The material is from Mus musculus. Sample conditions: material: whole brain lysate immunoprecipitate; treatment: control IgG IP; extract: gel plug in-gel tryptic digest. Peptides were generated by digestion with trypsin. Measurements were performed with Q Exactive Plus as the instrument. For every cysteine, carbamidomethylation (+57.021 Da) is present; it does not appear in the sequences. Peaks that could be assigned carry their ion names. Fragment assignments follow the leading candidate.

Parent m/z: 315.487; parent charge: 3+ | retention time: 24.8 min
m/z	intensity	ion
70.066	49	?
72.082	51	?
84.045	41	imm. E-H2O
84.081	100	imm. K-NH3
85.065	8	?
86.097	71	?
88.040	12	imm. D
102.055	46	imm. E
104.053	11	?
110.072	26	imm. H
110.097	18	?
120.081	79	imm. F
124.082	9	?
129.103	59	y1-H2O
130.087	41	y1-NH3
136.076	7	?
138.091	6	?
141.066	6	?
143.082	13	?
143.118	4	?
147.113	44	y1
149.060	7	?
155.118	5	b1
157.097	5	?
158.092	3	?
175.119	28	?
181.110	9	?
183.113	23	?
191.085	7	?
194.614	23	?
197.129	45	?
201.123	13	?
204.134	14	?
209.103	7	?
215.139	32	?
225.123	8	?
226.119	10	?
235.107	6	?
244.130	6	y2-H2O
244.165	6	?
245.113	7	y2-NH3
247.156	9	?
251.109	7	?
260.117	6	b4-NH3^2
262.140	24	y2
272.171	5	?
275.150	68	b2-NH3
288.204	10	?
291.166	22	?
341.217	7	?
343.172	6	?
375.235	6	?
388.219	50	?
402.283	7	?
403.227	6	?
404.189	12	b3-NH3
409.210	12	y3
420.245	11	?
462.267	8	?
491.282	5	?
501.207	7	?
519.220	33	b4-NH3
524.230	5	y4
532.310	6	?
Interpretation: (+26.02)-KHEDFDK (very likely, 90%)
Monoisotopic mass: 943.4399 Da; Backbone bonds with an ion: 5 of 6; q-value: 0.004; Protein: Spectrin alpha chain, non-erythrocytic 1 (Sptan1, P16546); Protein positions: 1486-1492; Residues whose order the peaks leave open: H2-E3